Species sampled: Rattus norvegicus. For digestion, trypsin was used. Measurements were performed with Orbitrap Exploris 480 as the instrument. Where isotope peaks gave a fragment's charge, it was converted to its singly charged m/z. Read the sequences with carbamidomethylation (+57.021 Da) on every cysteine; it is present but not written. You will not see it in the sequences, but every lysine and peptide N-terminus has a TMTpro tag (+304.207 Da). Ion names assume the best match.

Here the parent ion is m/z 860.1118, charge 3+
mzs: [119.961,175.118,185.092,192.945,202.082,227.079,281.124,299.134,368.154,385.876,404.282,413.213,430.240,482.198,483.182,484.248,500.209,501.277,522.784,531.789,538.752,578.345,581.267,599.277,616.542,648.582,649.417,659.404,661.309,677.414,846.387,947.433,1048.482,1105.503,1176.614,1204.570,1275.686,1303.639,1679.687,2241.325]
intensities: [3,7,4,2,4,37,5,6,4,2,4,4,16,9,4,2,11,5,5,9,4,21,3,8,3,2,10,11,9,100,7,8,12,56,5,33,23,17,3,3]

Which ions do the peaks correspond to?
175.118,y1
185.092,internal PS
202.082,internal SN
281.124,internal PSN-H2O
299.134,internal PSN
404.282,b1
413.213,y4-NH3
430.240,y4
484.248,y5-NH3
500.209,internal PSNSN
501.277,y5
578.345,b3
599.277,internal PSNSNV
649.417,a4
659.404,b4-H2O
661.309,y6
677.414,b4
846.387,y8
947.433,y9
1048.482,y10
1105.503,y11
1176.614,b9
1204.570,y12
1275.686,b10
1303.639,y13

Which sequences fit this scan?
VSSVPSNSNVVVGTTNACAPSAR
Probability: 0.99

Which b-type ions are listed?
b1, b3, b4, b9 and b10.

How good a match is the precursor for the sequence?
Taking 860.1120 as the calculated m/z, the error equals -0.2 ppm.

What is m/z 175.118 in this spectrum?
The annotation at m/z 175.118 is y1, which stands for the last residue (R), charge 1+.

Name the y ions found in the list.
y1, y4, y5, y6, y8, y9, y10, y11, y12 and y13.